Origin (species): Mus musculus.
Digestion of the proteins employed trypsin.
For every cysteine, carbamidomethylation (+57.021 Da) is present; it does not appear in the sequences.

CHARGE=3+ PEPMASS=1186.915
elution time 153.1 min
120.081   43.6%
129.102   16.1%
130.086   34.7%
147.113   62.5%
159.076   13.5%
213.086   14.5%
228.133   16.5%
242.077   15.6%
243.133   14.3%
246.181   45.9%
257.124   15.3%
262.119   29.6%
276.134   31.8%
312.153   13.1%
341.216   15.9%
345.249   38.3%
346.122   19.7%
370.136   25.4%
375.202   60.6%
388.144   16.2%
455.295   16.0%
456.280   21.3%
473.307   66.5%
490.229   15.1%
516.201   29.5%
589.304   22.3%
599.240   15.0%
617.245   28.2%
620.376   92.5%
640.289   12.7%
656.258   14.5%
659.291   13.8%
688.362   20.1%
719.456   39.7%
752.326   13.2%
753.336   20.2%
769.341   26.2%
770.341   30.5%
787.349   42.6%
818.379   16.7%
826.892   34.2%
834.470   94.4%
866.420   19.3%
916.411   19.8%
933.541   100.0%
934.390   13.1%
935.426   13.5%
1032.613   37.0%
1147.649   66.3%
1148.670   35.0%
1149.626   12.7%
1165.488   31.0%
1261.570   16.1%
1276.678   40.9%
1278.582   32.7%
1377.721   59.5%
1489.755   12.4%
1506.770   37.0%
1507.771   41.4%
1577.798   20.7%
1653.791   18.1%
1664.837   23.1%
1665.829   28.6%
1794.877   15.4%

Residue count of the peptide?
A total of 32 residues.

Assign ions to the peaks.
147.11 [y1 +K], 246.18 [y2 +V], 345.25 [y3 +V], 473.31 [y4 +Q], 620.38 [y5 +F], 719.46 [y6 +V], 834.47 [y7 +D], 933.54 [y8 +V], 1032.61 [y9 +V], 1147.65 [y10 +D], 1276.68 [y11 +E], 1377.72 [y12 +T], 1506.77 [y13 +E], 1577.80 [y14 +A], 1664.84 [y15 +S], 388.14 [b4], 516.20 [b5 +Q], 617.25 [b6 +T], 787.35 [b8 +GL], 1165.49 [b11 +FCA], 1278.58 [b12 +L], 129.10 [y1-H2O], 130.09 [y1-NH3], 455.30 [y4-H2O], 456.28 [y4-NH3], 1489.76 [y13-NH3], 242.08 [b3-H2O], 370.14 [b4-H2O], 599.24 [b6-H2O], 656.26 [b7-H2O], 769.34 [b8-H2O], 770.34 [b8-NH3], 916.41 [b9-H2O], 1261.57 [b12-NH3], 159.08 [internal TG], 228.13 [internal NL], 243.13 [internal LE], 257.12 [internal QQ], 262.12 [internal FN], 276.13 [internal FQ], 341.22 [internal NLL], 346.12 [internal TED], 375.20 [internal LFN], 490.23 [internal DVFQ], 120.08 [immonium F], 1507.77 [y13 isotope], 1665.83 [y15 isotope]

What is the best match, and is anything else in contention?
DGSQQTGLFCALFNLLESAETEDVVDVFQVVK
Probability: 99%

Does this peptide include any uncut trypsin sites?
Zero missed sites.